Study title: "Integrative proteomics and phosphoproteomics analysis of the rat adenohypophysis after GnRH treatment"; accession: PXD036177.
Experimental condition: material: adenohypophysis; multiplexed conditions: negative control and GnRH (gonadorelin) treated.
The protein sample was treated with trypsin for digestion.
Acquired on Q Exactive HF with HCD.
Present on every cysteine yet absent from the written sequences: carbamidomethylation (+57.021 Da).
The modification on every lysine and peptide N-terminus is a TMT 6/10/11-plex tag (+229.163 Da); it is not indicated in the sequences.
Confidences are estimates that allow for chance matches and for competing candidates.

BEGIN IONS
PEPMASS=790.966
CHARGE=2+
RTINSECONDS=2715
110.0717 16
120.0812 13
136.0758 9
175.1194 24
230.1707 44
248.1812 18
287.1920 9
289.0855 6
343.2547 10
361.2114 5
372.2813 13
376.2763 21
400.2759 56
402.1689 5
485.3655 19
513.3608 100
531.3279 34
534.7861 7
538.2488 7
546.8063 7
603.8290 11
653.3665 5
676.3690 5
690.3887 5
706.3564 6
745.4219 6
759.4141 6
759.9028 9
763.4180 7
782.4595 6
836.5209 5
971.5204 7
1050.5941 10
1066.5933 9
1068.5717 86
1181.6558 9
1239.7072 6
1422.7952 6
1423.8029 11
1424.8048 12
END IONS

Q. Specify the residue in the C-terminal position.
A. That is arginine (R).

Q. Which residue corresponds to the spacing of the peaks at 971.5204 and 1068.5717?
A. The interval measures 97.0513 and matches proline (P), residue mass 97.0528.

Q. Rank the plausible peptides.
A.
1) GLIPPEVDSVAVR (0.99)

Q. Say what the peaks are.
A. y1 (175.1194), cleaved tag (230.1707), b1 (287.1920), a2 (372.2813), b2 (400.2759), a3 (485.3655), b3 (513.3608), y5 (531.3279), y10^2 (534.7861), internal PPEVD (538.2488), y7 (745.4219), parent-NH3^2 (782.4595), y9 (971.5204), y10 (1068.5717), y11 (1181.6558)